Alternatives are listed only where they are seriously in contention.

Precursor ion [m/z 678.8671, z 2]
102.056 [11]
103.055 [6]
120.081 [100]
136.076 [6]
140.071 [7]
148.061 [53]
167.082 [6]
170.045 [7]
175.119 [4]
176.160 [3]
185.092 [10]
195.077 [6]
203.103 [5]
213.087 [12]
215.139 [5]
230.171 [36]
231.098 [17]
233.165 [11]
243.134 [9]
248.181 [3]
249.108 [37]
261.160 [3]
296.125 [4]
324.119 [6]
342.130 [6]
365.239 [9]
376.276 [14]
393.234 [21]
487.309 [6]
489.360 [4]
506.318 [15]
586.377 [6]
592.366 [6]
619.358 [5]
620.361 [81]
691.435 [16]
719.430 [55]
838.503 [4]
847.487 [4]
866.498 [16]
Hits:
  [TMT6plex]-YLNVFLETE, probability 0.99
Calculated monoisotopic mass: 1355.7176 Da; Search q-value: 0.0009; Taxon: Emiliania huxleyi; Measured neutral mass: 1355.720 Da; Order taken from the database: L6-E7
Annotated peaks: 102.056 imm. E; 120.081 imm. F; 136.076 imm. Y; 148.061 y1; 215.139 int LE-CO; 230.171 whole tag; 231.098 y2-H2O; 233.165 int FL-CO; 243.134 int LE; 249.108 y2; 261.160 int FL; 365.239 a1; 393.234 b1; 506.318 b2; 592.366 a3; 620.361 b3; 691.435 a4; 719.430 b4; 838.503 a5; 866.498 b5

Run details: Source organism: Emiliania huxleyi. The proteins had been digested by trypsin. Run on Q Exactive HF, fragmented with HCD.